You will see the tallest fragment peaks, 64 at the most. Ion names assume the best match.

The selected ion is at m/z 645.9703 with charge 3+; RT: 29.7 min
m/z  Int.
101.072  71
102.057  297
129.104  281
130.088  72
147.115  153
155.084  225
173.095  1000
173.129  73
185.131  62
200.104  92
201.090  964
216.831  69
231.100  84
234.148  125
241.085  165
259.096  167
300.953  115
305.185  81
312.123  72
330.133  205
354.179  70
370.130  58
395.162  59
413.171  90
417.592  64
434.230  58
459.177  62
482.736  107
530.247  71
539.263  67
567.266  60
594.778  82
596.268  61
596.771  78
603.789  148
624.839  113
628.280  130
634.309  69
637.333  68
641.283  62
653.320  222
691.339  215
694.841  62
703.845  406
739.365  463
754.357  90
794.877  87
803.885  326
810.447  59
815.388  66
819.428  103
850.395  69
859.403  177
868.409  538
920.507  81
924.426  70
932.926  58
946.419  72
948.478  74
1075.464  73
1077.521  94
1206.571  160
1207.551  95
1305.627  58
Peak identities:
147.115,y1
234.148,y2
305.185,y3
434.230,y4
634.309,y6
691.339,y7
819.428,y8
948.478,y9
1077.521,y10
539.263,y10 2+
1206.571,y11
603.789,y11 2+
1305.627,y12
653.320,y12 2+
703.845,y13 2+
739.365,y14 2+
803.885,y15 2+
868.409,y16 2+
932.926,y17 2+
201.090,b2
330.133,b3
459.177,b4
129.104,y1-H2O
130.088,y1-NH3
594.778,y11-H2O 2+
694.841,y13-H2O 2+
794.877,y15-H2O 2+
859.403,y16-H2O 2+
924.426,y17-NH3 2+
312.123,b3-H2O
173.095,a2
231.100,EE-CO internal
241.085,EE-H2O internal
259.096,EE internal
102.057,imm E
Proposed peptide: AEEEATVEEEKGAEEASK
Chance of being right: 99%
Modifications: none | Chemical formula: C78H126N20O37 | Error: +15.4 ppm | Bond coverage: 16 of 17 | Source protein: ATP-dependent zinc metalloprotease FtsH (ftsH, A0AAW9K6C1) | Protein positions: 681-698 | Measured neutral mass: 1934.889 Da | Order not fixed by the main ion series: A13-E14

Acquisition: Sample conditions: material: bacterial cells; medium: meat simulation medium; time: exponential growth phase. Protein cleavage by trypsin. Data were collected with HCD fragmentation on Q Exactive HF-X.